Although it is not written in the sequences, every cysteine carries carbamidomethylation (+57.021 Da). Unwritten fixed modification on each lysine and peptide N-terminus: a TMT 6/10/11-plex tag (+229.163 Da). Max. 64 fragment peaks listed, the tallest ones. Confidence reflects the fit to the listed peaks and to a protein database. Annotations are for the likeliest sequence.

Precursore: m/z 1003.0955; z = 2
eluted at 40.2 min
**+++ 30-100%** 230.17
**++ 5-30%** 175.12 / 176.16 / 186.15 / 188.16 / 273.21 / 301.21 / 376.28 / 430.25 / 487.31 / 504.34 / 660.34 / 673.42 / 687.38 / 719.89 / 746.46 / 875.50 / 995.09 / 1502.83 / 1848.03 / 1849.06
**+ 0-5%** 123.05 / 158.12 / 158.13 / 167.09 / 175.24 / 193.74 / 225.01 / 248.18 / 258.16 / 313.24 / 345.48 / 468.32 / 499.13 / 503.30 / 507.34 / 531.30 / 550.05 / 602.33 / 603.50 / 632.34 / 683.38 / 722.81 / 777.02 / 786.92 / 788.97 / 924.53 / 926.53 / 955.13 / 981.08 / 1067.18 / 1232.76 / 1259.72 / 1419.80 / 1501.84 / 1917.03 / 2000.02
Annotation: 230.17 is intact tag | 273.21 is a1 | 301.21 is b1 | 376.28 is y1 | 430.25 is b2 | 487.31 is y2-NH3 | 503.30 is a3 | 504.34 is y2 | 531.30 is b3 | 632.34 is a4 | 660.34 is b4 | 673.42 is y7²⁺ | 746.46 is y4 | 875.50 is y5 | 1232.76 is y6 | 1259.72 is b7 | 1501.84 is b9
Proposed peptide: AETELKELEQK
Reliability: very strong
Molecular formula: C80[13C]12H156N17[15N]3O28 | Theoretical neutral mass: 2004.1712 Da | Share of listed intensity explained: 56% | Backbone bonds with an ion: 9 of 10 | Protein's organism: Mus musculus

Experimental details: The sample originates from Mus musculus. Sample conditions: strain: C57BL/6 background; material: tibialis anterior muscle; health: mixed: healthy and Duchenne muscular dystrophy models; time: 80 weeks of age; multiplexed genotypes: wild type, mdx, mdx52 (3 mice each); fraction: IEF fraction 49. Digestion: trypsin. Peptides were fragmented with HCD and the spectra were recorded on Q Exactive.